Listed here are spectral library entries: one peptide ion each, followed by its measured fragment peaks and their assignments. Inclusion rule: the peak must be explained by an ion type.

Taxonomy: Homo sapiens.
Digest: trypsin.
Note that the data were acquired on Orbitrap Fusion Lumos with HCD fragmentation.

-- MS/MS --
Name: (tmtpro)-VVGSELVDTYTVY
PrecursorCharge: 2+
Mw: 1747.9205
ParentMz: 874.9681
mass/charge|relative abundance|ion
136.076|25|imm. Y
217.082|13|internal SE
237.123|10|internal TY-CO
247.108|13|internal TY-H2O
265.118|7|internal TY
305.214|11|cleaved tag
376.288|7|a1+
404.283|36|b1+
503.352|14|b2+
560.373|8|b3+
647.408|13|b4+
776.449|100|b5+
889.532|68|b6+
988.600|29|b7+
989.604|35|b7+ 13C
1103.627|22|b8+
1204.675|6|b9+
1205.676|7|b9+ 13C
P(correct): 99%

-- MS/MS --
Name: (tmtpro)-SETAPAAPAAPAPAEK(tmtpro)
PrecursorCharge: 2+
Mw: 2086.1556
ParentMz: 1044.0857
mass/charge|relative abundance|ion
240.134|11|internal APA
305.215|6|cleaved tag
337.187|6|internal PAAP
392.246|5|b1+
408.224|7|internal PAAPA
451.320|28|y1+
479.262|10|internal PAAPAA
521.290|15|b2+
580.364|13|y2+
594.339|5|a3+
622.337|31|b3+
665.379|15|a4+
675.364|8|b4-H2O+
693.374|90|b4+
748.453|94|y4+
790.427|7|b5+
819.491|8|y5+
833.469|7|a6+
861.464|42|b6+
904.507|12|a7+
916.543|100|y6+
932.501|86|b7+
987.581|24|y7+
1058.618|6|y8+
1100.591|19|b9+
1155.670|70|y9+
1171.628|28|b10+
1226.706|12|y10+
1339.717|10|b12+
1394.797|30|y12+
P(correct): 99%